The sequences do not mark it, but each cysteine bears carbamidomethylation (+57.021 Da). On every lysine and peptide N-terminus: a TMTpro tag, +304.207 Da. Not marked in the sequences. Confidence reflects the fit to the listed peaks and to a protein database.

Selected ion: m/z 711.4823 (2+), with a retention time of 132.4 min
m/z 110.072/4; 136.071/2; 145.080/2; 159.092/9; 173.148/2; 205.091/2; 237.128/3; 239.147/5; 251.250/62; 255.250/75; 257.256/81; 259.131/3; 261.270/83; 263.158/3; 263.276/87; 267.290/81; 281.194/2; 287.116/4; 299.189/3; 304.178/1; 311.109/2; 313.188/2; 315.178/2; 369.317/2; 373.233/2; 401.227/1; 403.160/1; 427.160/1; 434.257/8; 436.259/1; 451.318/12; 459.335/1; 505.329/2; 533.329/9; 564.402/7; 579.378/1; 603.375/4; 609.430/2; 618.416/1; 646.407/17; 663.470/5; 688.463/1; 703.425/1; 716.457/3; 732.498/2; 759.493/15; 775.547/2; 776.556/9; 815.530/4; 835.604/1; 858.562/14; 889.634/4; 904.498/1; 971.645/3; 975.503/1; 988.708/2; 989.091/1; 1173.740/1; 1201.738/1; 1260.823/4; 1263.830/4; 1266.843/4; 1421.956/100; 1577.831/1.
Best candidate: EVLLVLK
How sure: 85%
PTMs: only the fixed ones; Molecular formula: C55[13C]14H122N10[15N]4O16; Precursor error: -1.0 ppm; Backbone bonds with an ion: 6 of 6
Fragment ions:
451.318  y(1)
564.402  y(2)
663.470  y(3)
776.556  y(4)
889.634  y(5)
988.708  y(6)
434.257  b(1)
533.329  b(2)
646.407  b(3)
759.493  b(4)
858.562  b(5)
971.645  b(6)
505.329  a(2)
618.416  a(3)
1421.956  precursor

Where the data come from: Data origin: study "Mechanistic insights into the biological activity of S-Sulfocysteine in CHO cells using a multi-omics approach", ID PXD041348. Source species: Cricetulus griseus. Recorded for this sample: run type: fraction series; strain: CHO-K1 GS; material: cells; extract: tryptic peptides, high pH reversed-phase fraction; fraction: fraction 4. Digestion enzyme: trypsin. Instrument | timsTOF Pro.